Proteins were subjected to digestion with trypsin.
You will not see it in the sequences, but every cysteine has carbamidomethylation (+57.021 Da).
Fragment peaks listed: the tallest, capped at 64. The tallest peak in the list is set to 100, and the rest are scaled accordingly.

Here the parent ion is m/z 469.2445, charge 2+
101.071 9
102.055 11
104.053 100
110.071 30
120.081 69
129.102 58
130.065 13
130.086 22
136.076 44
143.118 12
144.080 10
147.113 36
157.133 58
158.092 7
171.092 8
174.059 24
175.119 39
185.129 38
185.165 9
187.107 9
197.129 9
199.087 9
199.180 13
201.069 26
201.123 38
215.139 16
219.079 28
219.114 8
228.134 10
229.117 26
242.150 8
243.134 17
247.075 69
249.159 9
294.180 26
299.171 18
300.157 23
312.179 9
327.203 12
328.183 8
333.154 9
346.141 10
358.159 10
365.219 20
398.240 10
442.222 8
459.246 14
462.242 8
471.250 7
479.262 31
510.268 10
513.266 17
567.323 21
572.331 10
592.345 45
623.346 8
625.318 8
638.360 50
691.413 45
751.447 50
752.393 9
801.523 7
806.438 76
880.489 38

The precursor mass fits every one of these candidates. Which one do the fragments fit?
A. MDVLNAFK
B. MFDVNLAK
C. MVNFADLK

Candidate A.

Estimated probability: 0.99
Annotated peaks:
- 104.053: imm(M)
- 120.081: imm(F)
- 129.102: y1-18
- 130.086: y1-17
- 147.113: y1
- 219.079: a2
- 247.075: b2
- 294.180: y2
- 299.171: int. LNA
- 327.203: int. VLN
- 333.154: int. NAF
- 346.141: b3
- 365.219: y3
- 398.240: int. VLNA
- 479.262: y4
- 592.345: y5
- 691.413: y6
- 806.438: y7
Probable co-eluting peptide: LALDIEIATYRK [z=3] - b2 185.129, y4 567.323, y5 638.360, y6 751.447, y7 880.489